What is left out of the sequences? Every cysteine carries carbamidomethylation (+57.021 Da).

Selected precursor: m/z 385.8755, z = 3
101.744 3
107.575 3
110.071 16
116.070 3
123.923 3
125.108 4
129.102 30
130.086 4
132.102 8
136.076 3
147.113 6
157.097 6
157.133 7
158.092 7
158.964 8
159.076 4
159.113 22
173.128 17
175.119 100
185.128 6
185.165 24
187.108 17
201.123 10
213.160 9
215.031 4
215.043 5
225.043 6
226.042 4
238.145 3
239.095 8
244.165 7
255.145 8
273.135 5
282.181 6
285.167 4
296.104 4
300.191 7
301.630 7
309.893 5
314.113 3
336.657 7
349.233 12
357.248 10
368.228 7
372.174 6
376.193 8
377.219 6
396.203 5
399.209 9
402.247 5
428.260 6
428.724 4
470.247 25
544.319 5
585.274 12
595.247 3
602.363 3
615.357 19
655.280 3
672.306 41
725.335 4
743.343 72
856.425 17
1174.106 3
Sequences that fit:
1. LSVIASDASHR	99%
PTMs: none | Molecular formula: C48H82N16O17 | Calculated monoisotopic mass: 1154.6044 Da | Explained intensity: 64% | Backbone bonds with an ion: 8 of 10 | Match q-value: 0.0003 | Measured neutral mass: 1154.605 Da
Peak identities:
110.071 imm. H
157.133 internal IA-CO
158.092 y1-NH3
159.076 internal AS
159.113 internal SV-CO
173.128 a2
175.119 y1
185.128 internal IA
185.165 internal VI-CO
187.108 internal SV
201.123 b2
213.160 internal VI
282.181 b3-H2O
300.191 b3
336.657 y6²⁺
372.174 y7²⁺
399.209 y3
470.247 y4
585.274 y5
655.280 y6-NH3
672.306 y6
725.335 y7-H2O
743.343 y7
856.425 y8

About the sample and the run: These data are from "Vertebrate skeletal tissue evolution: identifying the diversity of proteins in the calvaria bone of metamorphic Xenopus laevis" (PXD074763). Taxonomy: Xenopus laevis. Experimental condition: material: calvaria bone (frontoparietal); time: stage NF60 (metamorphic tadpole). Proteolytic enzyme: trypsin. The measurements were made on Q Exactive HF-X. Fragments with a clear isotope pattern were recalculated as singly charged ions.